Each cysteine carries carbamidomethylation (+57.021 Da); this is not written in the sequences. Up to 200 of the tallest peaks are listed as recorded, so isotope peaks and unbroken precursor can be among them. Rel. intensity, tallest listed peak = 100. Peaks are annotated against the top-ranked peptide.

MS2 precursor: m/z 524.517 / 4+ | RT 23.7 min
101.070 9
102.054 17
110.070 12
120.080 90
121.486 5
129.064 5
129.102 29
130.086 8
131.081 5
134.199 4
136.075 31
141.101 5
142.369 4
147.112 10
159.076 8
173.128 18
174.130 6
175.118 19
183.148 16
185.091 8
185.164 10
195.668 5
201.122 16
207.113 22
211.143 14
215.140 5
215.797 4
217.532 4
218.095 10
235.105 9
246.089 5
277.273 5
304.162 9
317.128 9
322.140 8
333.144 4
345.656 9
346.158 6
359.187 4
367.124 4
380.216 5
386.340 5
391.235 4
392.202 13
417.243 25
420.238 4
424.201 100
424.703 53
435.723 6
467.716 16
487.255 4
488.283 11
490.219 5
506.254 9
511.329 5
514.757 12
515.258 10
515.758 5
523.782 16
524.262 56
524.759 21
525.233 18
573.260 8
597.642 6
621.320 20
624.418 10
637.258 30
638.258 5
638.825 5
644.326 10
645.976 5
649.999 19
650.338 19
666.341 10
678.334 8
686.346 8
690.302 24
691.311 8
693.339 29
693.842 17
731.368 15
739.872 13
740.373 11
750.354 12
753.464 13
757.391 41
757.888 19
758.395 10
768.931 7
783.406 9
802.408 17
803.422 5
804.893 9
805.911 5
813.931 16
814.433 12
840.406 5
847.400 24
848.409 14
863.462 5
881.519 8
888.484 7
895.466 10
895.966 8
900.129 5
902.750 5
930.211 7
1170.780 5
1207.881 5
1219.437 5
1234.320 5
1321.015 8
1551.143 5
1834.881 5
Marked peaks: 175.118 is y1; 304.162 is y2; 417.243 is y3; 488.283 is y4; 731.368 is y6; 802.408 is y7; 514.757 is y9²⁺; 693.339 is y12²⁺; 757.391 is y13²⁺; 813.931 is y14²⁺; 895.466 is y15²⁺; 649.999 is y17³⁺; 235.105 is b2; 739.872 is b13²⁺; 638.825 is b11-NH3²⁺; 207.113 is a2; 322.140 is internal SAY; 102.054 is immonium E; 120.080 is immonium F; 136.075 is immonium Y; 515.258 is y9²⁺ 13C; 515.758 is y9²⁺ 13C2; 650.338 is y17³⁺ 13C; 693.842 is y12²⁺ 13C; 740.373 is b13²⁺ 13C; 757.888 is y13²⁺ 13C; 758.395 is y13²⁺ 13C2; 814.433 is y14²⁺ 13C; 895.966 is y15²⁺ 13C
Ranked matches:
#1 FSAYIKNSRPEANEALER	very high
Calculated monoisotopic mass: 2094.0494 Da
Matched intensity: 36%
Backbone bonds with an ion: 14 of 17
Protein match: Chloride intracellular channel protein 4 (CLIC4, Q9Y696)
Organism: Homo sapiens
Observed mass: 2094.039 Da

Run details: Source species: Homo sapiens. The protease used was trypsin. The fragmentation method was HCD.